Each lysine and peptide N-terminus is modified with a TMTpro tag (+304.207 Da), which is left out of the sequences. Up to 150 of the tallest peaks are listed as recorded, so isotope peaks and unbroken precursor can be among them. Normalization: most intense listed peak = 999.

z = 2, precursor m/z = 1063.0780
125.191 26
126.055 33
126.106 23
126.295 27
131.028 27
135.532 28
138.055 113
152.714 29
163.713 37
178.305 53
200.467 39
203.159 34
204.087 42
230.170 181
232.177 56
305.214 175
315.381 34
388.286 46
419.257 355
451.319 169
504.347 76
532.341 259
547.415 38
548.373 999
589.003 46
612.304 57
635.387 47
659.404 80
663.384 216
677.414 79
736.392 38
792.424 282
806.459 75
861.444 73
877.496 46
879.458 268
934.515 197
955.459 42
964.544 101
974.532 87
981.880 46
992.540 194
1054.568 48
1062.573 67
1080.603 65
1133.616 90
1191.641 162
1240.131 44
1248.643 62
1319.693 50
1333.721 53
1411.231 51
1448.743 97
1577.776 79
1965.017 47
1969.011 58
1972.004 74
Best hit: NLMESLAQGAEEPK (almost certain, 99%)
Modifications: only the fixed ones; Bond coverage: 12 of 13; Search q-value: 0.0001; Source protein: Mitogen-activated protein kinase kinase kinase 5 (Map3k5, O35099); Residues: 1075-1088; Observed mass: 2124.141 Da; Stretches of unproven order: A7-Q8
Fragment assignments: 305.21 tag ion, 419.26 b1+, 451.32 y1+, 504.35 a2+, 532.34 b2+, 548.37 y2+, 635.39 a3+, 659.40 y3-H2O+, 663.38 b3+, 677.41 y3+, 792.42 b4+, 806.46 y4+, 861.44 b5-H2O+, 877.50 y5+, 879.46 b5+, 934.52 y6+, 964.54 a6+, 974.53 b6-H2O+, 992.54 b6+, 1054.57 prec-NH3++, 1133.62 y8+, 1191.64 b8+, 1319.69 b10+, 1333.72 y10+, 1448.74 b11+, 1577.78 b12+

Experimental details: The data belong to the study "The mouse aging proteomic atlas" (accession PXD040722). Sample: Mus musculus. Enzymatic digestion was performed using trypsin. Instrument used: Orbitrap Fusion Lumos.